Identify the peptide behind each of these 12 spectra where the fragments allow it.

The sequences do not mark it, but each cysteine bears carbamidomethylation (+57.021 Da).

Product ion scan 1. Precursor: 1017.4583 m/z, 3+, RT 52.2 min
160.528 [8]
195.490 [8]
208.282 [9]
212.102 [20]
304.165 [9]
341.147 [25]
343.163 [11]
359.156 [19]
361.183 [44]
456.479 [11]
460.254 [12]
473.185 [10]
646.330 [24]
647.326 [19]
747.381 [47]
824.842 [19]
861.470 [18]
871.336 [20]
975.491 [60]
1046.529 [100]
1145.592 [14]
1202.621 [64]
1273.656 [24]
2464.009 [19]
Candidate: PCAAPN(+0.98)EGFCSAGVQTEAGVADLTWVGER
Match confidence: 60%
Close rivals: PCAAPNEGFCSAGVQ(+0.98)TEAGVADLTWVGER, probability 30%
Species: Homo sapiens
Measured neutral mass: 3049.353 Da
Fragment assignments for the first candidate:
| m/z | ion |
|---|---|
| 1046.529 | y(9) |
| 1202.621 | y(11) |
| 975.491 | y(8) |
| 747.381 | y(6) |
| 361.183 | y(3) |
| 341.147 | int QTE-H2O |
| 646.330 | y(5) |
| 1273.656 | y(12) |
| 359.156 | int QTE |
| 1145.592 | y(10) |
| 460.254 | y(4) |
| 343.163 | int GVAD |
| 304.165 | y(2) |

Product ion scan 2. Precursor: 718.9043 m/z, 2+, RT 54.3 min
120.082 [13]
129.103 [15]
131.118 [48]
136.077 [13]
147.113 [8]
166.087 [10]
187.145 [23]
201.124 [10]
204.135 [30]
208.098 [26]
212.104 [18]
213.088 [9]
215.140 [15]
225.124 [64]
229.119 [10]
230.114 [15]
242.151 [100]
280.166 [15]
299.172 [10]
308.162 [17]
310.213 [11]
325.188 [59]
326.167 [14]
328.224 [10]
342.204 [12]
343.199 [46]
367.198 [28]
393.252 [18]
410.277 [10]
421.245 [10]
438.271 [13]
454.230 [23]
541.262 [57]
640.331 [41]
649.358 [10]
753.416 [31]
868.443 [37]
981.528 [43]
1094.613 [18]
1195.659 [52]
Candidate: IQTLLDIVSSYGK
Match confidence: 99%
Calculated monoisotopic mass: 1435.7922 Da
Mass error: +1.3 ppm
Species: Homo sapiens
Measured neutral mass: 1435.794 Da
Fragment assignments:
| m/z | ion |
|---|---|
| 242.151 | b(2) |
| 225.124 | b(2)-NH3 |
| 325.188 | b(3)-H2O |
| 541.262 | y(5) |
| 1195.659 | y(11) |
| 343.199 | b(3) |
| 981.528 | y(9) |
| 640.331 | y(6) |
| 868.443 | y(8) |
| 753.416 | y(7) |
| 204.135 | y(2) |
| 367.198 | y(3) |
| 454.230 | y(4) |
| 187.145 | int TL-CO |
| 212.104 | int QT-H2O |
| 1094.613 | y(10) |
| 129.103 | y(1)-H2O |
| 215.140 | int TL |
| 230.114 | int QT |
| 438.271 | b(4)-H2O |
| 136.077 | Imm-Y |
| 342.204 | int LLD |
| 310.213 | int TLL-H2O |
| 229.119 | int LD |
| 201.124 | int LD-CO |
| 328.224 | int TLL |
| 147.113 | y(1) |

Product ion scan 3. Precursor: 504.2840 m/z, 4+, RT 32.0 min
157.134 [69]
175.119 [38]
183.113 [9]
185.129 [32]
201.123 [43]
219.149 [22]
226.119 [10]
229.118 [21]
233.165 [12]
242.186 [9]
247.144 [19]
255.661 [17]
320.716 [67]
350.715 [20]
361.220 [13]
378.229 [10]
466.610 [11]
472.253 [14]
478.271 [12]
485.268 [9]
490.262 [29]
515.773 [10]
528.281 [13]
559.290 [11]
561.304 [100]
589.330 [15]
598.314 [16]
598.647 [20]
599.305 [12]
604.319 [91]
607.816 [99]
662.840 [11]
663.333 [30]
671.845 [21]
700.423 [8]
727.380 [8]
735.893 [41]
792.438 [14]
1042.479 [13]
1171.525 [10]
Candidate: AIVFIKQPSSQDALQGRR
Match confidence: 99%
Calculated monoisotopic mass: 2013.1120 Da
Mass error: -2.5 ppm
Species: Homo sapiens
Measured neutral mass: 2013.107 Da
Fragment assignments:
| m/z | ion |
|---|---|
| 607.816 | y(11)^2 |
| 157.134 | a(2) |
| 735.893 | y(13)^2 |
| 175.119 | y(1) |
| 185.129 | b(2) |
| 663.333 | y(12)-NH3^2 |
| 219.149 | int VF-CO |
| 671.845 | y(12)^2 |
| 350.715 | y(6)^2 |
| 247.144 | int VF |
| 472.253 | y(8)^2 |
| 792.438 | y(14)^2 |
| 599.305 | y(11)-NH3^2 |
| 559.290 | y(10)^2 |
| 662.840 | y(12)-H2O^2 |
| 226.119 | int QP |
| 515.773 | y(9)^2 |
| 242.186 | int IK |
| 727.380 | y(13)-NH3^2 |
| 700.423 | y(6) |

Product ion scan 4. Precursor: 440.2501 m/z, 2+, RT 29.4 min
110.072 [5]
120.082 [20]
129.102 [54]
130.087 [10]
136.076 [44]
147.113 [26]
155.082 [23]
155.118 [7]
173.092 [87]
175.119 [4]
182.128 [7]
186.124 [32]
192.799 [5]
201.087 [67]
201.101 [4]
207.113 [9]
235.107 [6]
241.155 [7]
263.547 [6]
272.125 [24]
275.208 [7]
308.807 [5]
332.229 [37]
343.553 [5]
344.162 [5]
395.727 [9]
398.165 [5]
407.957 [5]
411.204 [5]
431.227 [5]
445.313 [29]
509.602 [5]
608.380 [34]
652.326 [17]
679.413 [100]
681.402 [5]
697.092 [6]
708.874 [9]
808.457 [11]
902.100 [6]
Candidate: AEAYLGKK
Match confidence: 99%
Calculated monoisotopic mass: 878.4862 Da
Mass error: -0.6 ppm
Species: Homo sapiens
Measured neutral mass: 878.486 Da
Fragment assignments:
| m/z | ion |
|---|---|
| 679.413 | y(6) |
| 173.092 | a(2) |
| 201.087 | b(2) |
| 129.102 | y(1)-H2O |
| 136.076 | Imm-Y |
| 332.229 | y(3) |
| 608.380 | y(5) |
| 186.124 | int GK |
| 445.313 | y(4) |
| 147.113 | y(1) |
| 272.125 | b(3) |
| 808.457 | y(7) |
| 130.087 | y(1)-NH3 |
| 207.113 | int AY-CO |
| 395.727 | y(7)-H2O^2 |
| 275.208 | y(2) |
| 235.107 | int AY |

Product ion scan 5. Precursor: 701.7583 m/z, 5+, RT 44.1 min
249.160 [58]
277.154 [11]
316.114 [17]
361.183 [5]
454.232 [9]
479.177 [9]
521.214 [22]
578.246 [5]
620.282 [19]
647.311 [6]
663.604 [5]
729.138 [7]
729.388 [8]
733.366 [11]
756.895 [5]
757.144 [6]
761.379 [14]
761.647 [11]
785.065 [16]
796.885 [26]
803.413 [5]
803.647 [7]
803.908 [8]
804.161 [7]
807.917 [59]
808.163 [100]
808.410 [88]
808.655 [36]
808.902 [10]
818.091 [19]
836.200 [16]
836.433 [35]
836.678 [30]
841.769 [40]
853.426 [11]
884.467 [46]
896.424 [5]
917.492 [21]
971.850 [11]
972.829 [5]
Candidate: YLGEEYVKAVGNLRKCSTSSLLEACTFRRP
Match confidence: 90%
Calculated monoisotopic mass: 3503.7653 Da
Mass error: -2.9 ppm
Species: Homo sapiens
Measured neutral mass: 3503.755 Da
Fragment assignments:
| m/z | ion |
|---|---|
| 249.160 | a(2) |
| 884.467 | y(23)^3 |
| 841.769 | y(22)^3 |
| 917.492 | y(24)^3 |
| 818.091 | y(21)^3 |
| 316.114 | int GEE |
| 785.065 | y(20)^3 |
| 971.850 | y(25)^3 |
| 277.154 | b(2) |
| 454.232 | y(7)^2 |
| 479.177 | int GEEY |
| 803.908 | y(14)-H2O^2 |

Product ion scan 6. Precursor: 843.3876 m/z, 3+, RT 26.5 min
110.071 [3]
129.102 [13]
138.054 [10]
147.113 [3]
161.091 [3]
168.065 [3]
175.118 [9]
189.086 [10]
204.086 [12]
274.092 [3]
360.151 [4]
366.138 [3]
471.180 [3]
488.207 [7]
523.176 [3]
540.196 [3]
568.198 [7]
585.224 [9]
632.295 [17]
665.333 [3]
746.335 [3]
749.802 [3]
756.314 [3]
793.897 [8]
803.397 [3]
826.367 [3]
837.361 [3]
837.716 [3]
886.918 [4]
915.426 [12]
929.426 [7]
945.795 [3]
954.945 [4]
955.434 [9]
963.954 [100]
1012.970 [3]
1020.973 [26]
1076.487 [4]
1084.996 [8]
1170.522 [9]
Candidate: STGNQNPGSPRPGSTGTWNPGSSER
Match confidence: 90%
Calculated monoisotopic mass: 2527.1436 Da
Mass error: -1.0 ppm
Species: Homo sapiens
Measured neutral mass: 2527.141 Da
Fragment assignments:
| m/z | ion |
|---|---|
| 963.954 | y(19)^2 |
| 1020.973 | y(20)^2 |
| 632.295 | y(6) |
| 915.426 | y(18)^2 |
| 189.086 | b(2) |
| 585.224 | b(6)-NH3 |
| 1170.522 | y(23)^2 |
| 175.118 | y(1) |
| 955.434 | y(19)-NH3^2 |
| 1084.996 | y(21)^2 |
| 488.207 | b(5) |
| 954.945 | y(19)-H2O^2 |
| 886.918 | y(17)^2 |
| 1076.487 | y(21)-NH3^2 |
| 360.151 | b(4) |
| 471.180 | b(5)-NH3 |
| 837.716 | parent-NH3^3 |
| 756.314 | b(8) |
| 161.091 | a(2) |
| 746.335 | y(7) |

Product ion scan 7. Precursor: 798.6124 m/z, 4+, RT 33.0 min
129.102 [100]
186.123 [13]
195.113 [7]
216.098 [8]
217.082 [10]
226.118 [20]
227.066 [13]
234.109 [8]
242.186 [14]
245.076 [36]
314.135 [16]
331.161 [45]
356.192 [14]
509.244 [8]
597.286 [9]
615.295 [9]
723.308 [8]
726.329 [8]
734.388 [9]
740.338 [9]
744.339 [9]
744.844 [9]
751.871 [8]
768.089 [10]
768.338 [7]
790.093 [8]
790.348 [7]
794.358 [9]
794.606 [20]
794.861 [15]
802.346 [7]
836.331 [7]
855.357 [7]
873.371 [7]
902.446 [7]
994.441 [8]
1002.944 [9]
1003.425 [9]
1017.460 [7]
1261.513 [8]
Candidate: EDLKEEEEGKEEDEIKEDDGKKEEPQS
Match confidence: 90%
Calculated monoisotopic mass: 3190.4161 Da
Mass error: +1.4 ppm
Species: Homo sapiens
Measured neutral mass: 3190.420 Da
Fragment assignments:
| m/z | ion |
|---|---|
| 331.161 | y(3) |
| 245.076 | b(2) |
| 794.606 | parent-NH3^4 isotope |
| 226.118 | int PQ |
| 314.135 | y(3)-NH3 |
| 794.861 | parent-NH3^4 2nd isotope |
| 242.186 | int LK |
| 186.123 | int GK |
| 227.066 | b(2)-H2O |
| 217.082 | a(2) |
| 615.295 | b(5) |
| 794.358 | parent-NH3^4 |
| 597.286 | b(5)-H2O |
| 1002.944 | y(17)^2 |
| 744.339 | b(6) |
| 994.441 | y(17)-NH3^2 |
| 751.871 | y(13)^2 |
| 726.329 | b(6)-H2O |
| 509.244 | y(9)^2 |
| 723.308 | b(12)^2 |
| 216.098 | y(2)-H2O |
| 234.109 | y(2) |
| 855.357 | b(7)-H2O |
| 902.446 | y(8) |
| 873.371 | b(7) |
| 836.331 | b(14)-H2O^2 |

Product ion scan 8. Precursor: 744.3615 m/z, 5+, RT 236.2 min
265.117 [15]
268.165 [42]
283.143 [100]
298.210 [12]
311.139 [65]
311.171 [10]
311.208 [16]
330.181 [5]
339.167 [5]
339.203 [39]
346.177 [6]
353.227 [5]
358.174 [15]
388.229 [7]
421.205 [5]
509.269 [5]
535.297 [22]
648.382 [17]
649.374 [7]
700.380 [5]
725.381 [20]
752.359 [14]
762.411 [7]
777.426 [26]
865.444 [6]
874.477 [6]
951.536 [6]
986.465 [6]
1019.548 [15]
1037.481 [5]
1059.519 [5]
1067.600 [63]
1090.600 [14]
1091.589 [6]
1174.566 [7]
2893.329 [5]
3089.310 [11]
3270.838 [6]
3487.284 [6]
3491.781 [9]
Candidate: FYLPGLAPVNFCDEEKKSDECKAEIELFVNR
Match confidence: 90%
Calculated monoisotopic mass: 3716.7855 Da
Mass error: -3.9 ppm
Species: Homo sapiens
Measured neutral mass: 3716.771 Da
Fragment assignments:
| m/z | ion |
|---|---|
| 283.143 | a(2) |
| 311.139 | b(2) |
| 268.165 | int LPG |
| 339.203 | int PGLA |
| 777.426 | y(6) |
| 535.297 | y(4) |
| 648.382 | y(5) |
| 1019.548 | y(8) |
| 311.171 | int PVN |
| 388.229 | y(3) |
| 762.411 | b(7) |

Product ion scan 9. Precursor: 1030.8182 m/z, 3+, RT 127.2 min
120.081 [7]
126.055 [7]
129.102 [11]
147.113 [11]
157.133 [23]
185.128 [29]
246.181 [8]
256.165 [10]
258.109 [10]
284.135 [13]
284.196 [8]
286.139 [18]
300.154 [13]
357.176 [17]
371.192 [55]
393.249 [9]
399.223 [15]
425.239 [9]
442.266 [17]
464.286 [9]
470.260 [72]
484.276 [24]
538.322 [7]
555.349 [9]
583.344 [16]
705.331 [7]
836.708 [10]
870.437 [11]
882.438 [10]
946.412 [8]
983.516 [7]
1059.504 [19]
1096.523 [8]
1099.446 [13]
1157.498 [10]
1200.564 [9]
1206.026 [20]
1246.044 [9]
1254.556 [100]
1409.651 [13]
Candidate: AIVDALPPPCESACTVPTDVDKWFHHQ
Match confidence: 90%
Calculated monoisotopic mass: 3089.4375 Da
Mass error: -1.5 ppm
Species: Homo sapiens
Measured neutral mass: 3089.433 Da
Fragment assignments:
| m/z | ion |
|---|---|
| 1254.556 | y(21)^2 |
| 470.260 | b(5) |
| 185.128 | b(2) |
| 157.133 | a(2) |
| 1206.026 | y(20)^2 |
| 286.139 | int VDA |
| 442.266 | a(5) |
| 583.344 | b(6) |
| 399.223 | b(4) |
| 300.154 | int DAL |
| 284.135 | y(2) |
| 1409.651 | y(11) |
| 882.438 | y(6) |
| 1157.498 | y(19)^2 |
| 555.349 | a(6) |
| 1246.044 | y(21)-NH3^2 |
| 284.196 | b(3) |
| 1096.523 | y(8) |
| 705.331 | y(11)^2 |
| 120.081 | Imm-F |

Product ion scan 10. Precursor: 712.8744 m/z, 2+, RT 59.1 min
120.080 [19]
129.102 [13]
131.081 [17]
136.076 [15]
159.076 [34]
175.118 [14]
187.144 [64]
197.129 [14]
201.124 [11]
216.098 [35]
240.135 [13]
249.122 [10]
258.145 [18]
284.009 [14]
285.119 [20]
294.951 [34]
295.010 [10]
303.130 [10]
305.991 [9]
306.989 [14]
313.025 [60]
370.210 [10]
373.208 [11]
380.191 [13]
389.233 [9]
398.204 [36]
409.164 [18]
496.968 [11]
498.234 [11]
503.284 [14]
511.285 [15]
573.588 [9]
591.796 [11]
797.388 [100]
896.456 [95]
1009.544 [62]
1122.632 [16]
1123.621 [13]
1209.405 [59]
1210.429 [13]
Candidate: SAGSLLVYMNLEK
Match confidence: 99%
Calculated monoisotopic mass: 1423.7381 Da
Mass error: -2.7 ppm
Species: Homo sapiens
Measured neutral mass: 1423.734 Da
Fragment assignments:
| m/z | ion |
|---|---|
| 797.388 | y(6) |
| 896.456 | y(7) |
| 1009.544 | y(8) |
| 398.204 | b(5)-H2O |
| 216.098 | b(3) |
| 159.076 | b(2) |
| 285.119 | b(4)-H2O |
| 258.145 | y(2)-H2O |
| 131.081 | a(2) |
| 1122.632 | y(9) |
| 511.285 | b(6)-H2O |
| 136.076 | Imm-Y |
| 503.284 | y(4) |
| 129.102 | y(1)-H2O |
| 201.124 | int SL |
| 303.130 | b(4) |

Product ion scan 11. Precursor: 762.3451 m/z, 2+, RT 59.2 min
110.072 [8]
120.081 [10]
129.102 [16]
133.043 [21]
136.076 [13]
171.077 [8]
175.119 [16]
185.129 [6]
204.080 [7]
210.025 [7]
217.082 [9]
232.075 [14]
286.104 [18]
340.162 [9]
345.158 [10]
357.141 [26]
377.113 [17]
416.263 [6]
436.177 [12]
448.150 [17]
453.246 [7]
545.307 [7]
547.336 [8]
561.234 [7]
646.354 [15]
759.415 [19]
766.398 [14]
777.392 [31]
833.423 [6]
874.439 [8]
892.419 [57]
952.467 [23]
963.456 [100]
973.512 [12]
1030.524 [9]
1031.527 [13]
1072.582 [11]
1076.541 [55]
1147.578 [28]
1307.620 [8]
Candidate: TDCALAN(+0.98)MTEQIR
Match confidence: 99%
Calculated monoisotopic mass: 1522.6756 Da
Mass error: +0.0 ppm
Species: Homo sapiens
Measured neutral mass: 1522.676 Da
Fragment assignments:
| m/z | ion |
|---|---|
| 963.456 | y(8) |
| 892.419 | y(7) |
| 1076.541 | y(9) |
| 777.392 | y(6) |
| 1147.578 | y(10) |
| 133.043 | Imm-C(cam) |
| 448.150 | b(4) |
| 377.113 | b(3) |
| 175.119 | y(1) |
| 646.354 | y(5) |
| 232.075 | int CA |
| 345.158 | int CAL |
| 217.082 | b(2) |
| 1307.620 | y(11) |
| 545.307 | y(4) |
| 561.234 | b(5) |
| 204.080 | int CA-CO |
| 185.129 | int AL |
| 416.263 | y(3) |

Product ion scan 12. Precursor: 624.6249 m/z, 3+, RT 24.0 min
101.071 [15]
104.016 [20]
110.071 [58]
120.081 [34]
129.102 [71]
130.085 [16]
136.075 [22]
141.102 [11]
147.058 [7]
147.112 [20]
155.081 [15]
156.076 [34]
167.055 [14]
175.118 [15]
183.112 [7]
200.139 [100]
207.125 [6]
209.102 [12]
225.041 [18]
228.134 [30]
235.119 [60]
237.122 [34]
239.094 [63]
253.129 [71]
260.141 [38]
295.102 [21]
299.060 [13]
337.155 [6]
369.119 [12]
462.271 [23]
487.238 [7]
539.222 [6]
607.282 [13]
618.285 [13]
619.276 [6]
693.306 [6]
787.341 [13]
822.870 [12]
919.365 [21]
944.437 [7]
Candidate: NIAHQNKFGEDMPHPH
Match confidence: 90%
Calculated monoisotopic mass: 1870.8533 Da
Mass error: -0.2 ppm
Species: Homo sapiens
Measured neutral mass: 1870.853 Da
Fragment assignments:
| m/z | ion |
|---|---|
| 200.139 | a(2) |
| 253.129 | y(2) |
| 235.119 | y(2)-H2O |
| 110.071 | Imm-H |
| 156.076 | y(1) |
| 120.081 | Imm-F |
| 228.134 | b(2) |
| 919.365 | y(8) |
| 101.071 | Imm-Q |
| 787.341 | y(13)^2 |
| 618.285 | y(5) |
| 209.102 | int AH |
| 822.870 | y(14)^2 |
| 487.238 | y(4) |
| 693.306 | b(12)^2 |
| 619.276 | b(11)-NH3^2 |

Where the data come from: Sample organism: Homo sapiens. MS/MS fragmentation: HCD.